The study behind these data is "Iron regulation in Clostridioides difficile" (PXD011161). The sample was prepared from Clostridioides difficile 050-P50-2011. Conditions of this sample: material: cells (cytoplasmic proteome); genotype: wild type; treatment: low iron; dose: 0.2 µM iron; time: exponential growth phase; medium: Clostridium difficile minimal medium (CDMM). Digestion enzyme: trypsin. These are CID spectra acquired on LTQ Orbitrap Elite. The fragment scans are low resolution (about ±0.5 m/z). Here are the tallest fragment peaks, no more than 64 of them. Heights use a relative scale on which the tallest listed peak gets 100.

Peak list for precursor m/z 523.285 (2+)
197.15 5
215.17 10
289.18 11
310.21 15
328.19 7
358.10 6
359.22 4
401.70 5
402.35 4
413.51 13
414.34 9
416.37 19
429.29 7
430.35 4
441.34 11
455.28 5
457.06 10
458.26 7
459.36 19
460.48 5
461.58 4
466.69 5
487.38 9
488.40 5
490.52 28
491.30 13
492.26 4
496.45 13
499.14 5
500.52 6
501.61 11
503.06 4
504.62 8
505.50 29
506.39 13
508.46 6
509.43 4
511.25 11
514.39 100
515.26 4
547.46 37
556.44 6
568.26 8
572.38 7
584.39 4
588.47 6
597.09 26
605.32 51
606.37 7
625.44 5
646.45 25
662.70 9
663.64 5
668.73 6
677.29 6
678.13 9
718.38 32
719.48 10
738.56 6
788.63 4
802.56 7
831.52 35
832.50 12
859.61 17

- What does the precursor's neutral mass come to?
  Evaluating 2 × (m/z − 1.00728) gives 1044.555 Da.

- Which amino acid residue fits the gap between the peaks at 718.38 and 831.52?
  The gap equals 113.14 and corresponds to leucine or isoleucine (L/I), which has a residue mass of 113.08.

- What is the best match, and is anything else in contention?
  LTLLDSNNR
Certainty: 0.99
Other contenders: none

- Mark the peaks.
  197.15 b2-H2O, 215.17 b2, 289.18 y2, 310.21 b3-H2O, 328.19 b3, 416.37 y7++, 441.34 b4, 514.39 parent-H2O++, 556.44 b5, 605.32 y5, 606.37 y5 isotope, 625.44 b6-H2O, 718.38 y6, 719.48 y6 isotope, 831.52 y7, 832.50 y7 isotope

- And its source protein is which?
  Collagen-binding adhesin CbpA (cbpA, A0A9X8RI10), residues 316 to 324; it is shared, with other genes numbering 3.